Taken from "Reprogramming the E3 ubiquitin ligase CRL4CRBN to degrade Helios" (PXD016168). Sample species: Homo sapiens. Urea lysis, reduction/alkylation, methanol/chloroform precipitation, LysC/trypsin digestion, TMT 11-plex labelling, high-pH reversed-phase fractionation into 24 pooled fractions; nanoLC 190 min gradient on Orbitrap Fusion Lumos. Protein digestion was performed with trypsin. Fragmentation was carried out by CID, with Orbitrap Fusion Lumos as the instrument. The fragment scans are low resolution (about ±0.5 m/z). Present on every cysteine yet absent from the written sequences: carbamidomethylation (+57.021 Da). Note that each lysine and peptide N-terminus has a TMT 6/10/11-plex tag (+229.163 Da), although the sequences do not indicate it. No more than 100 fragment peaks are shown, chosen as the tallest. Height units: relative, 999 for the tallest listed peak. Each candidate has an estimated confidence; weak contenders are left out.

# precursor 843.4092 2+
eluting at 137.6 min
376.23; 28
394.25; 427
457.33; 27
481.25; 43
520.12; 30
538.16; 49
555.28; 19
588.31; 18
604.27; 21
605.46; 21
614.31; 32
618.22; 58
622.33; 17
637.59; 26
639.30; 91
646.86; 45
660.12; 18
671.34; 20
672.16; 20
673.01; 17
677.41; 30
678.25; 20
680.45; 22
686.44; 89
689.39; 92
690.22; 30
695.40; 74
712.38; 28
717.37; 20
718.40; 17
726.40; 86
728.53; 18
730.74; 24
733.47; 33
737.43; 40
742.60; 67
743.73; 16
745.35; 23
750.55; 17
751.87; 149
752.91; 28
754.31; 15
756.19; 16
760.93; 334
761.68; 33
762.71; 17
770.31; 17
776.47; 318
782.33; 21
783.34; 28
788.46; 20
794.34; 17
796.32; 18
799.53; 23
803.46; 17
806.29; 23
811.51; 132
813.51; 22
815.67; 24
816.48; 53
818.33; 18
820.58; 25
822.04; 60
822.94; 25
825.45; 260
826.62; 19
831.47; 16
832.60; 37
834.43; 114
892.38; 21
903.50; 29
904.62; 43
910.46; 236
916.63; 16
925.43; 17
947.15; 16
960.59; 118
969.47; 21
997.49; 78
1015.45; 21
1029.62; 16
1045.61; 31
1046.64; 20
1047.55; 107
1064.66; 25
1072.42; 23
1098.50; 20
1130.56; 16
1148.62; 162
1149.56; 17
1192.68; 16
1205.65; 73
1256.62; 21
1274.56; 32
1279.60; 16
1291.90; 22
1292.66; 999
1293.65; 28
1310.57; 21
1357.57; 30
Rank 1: VQMTSPSSTGSPMF
Confidence: 0.99
Mods: only the fixed ones | Calculated monoisotopic mass: 1684.8003 Da | Error: +2.1 ppm | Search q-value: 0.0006 | From protein: Nuclear pore complex protein Nup153 (NUP153, P49790)
Fragment annotation: b11 = 1292.66, y3 = 394.25, b5 = 776.47, y9 = 910.46, b9 = 1148.62, b7 = 960.59, precursor-H2O²⁺ = 834.43, b8 = 1047.55, b4 = 689.39, y6 = 639.30, y7 = 726.40, y10 = 997.49, b10 = 1205.65, y5 = 538.16, y4 = 481.25, b4 isotope = 690.22, y13 = 1357.57, b11 isotope = 1293.65, y3-H2O = 376.23, b2 = 457.33, y8 = 813.51, y9-H2O = 892.38, b9 isotope = 1149.56